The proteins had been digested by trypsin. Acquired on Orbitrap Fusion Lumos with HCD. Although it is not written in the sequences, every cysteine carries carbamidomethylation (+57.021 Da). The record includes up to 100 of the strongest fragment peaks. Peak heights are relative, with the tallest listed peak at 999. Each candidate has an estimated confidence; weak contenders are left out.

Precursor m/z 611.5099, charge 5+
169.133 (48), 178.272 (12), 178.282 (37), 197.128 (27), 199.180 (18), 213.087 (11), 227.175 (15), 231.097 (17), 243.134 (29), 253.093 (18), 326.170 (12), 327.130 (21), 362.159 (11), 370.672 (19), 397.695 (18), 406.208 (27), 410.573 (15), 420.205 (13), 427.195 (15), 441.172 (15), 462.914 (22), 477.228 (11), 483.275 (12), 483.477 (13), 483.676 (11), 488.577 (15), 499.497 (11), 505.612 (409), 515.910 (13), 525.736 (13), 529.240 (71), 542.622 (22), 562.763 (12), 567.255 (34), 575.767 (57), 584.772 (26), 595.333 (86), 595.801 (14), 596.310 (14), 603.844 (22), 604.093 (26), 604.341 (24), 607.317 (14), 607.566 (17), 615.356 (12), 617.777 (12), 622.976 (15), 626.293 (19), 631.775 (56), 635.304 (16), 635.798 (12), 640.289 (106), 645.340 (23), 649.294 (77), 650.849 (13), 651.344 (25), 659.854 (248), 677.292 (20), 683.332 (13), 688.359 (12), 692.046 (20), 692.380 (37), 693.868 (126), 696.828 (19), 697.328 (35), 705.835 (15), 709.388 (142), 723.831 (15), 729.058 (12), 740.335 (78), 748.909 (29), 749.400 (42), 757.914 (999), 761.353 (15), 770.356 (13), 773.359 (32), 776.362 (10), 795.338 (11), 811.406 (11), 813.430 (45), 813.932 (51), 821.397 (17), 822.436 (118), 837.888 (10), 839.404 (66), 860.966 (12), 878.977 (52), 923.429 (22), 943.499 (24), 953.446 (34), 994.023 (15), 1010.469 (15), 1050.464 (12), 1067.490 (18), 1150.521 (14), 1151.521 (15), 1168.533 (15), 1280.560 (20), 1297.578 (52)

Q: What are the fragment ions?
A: 595.333 y9++ | 659.854 y10++ | 709.388 y11++ | 757.914 y12++ | 505.612 y12+++ | 822.436 y13++ | 878.977 y14++ | 943.499 y15++ | 994.023 y16++ | 529.240 b4 | 626.293 b5 | 740.335 b6 | 370.672 b6++ | 839.404 b7 | 420.205 b7++ | 953.446 b8 | 477.228 b8++ | 1010.469 b9 | 1067.490 b10 | 1168.533 b11 | 584.772 b11++ | 1297.578 b12 | 649.294 b12++ | 705.835 b13++ | 770.356 b14++ | 650.849 y10-H2O++ | 651.344 y10-NH3++ | 748.909 y12-H2O++ | 749.400 y12-NH3++ | 813.430 y13-H2O++ | 362.159 b6-NH3++ | 821.397 b7-H2O | 1050.464 b10-NH3 | 525.736 b10-NH3++ | 1150.521 b11-H2O | 1151.521 b11-NH3 | 575.767 b11-H2O++ | 1280.560 b12-NH3 | 640.289 b12-H2O++ | 696.828 b13-H2O++ | 697.328 b13-NH3++ | 761.353 b14-H2O++ | 811.406 a7 | 169.133 PV-CO internal | 197.128 PV internal | 213.087 DP internal | 231.097 TE internal | 243.134 EL internal | 253.093 HD internal | 326.170 EPV internal | 327.130 DPN internal | 813.932 y13-H2O++ isotope

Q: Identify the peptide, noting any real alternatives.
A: LYHDPNVNGGTELEPVEGNPYRRIWK
P(correct): 99%

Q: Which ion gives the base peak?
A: At m/z 757.914 the ion is y12++, which denotes the last 12 residues (PVEGNPYRRIWK), charge 2+.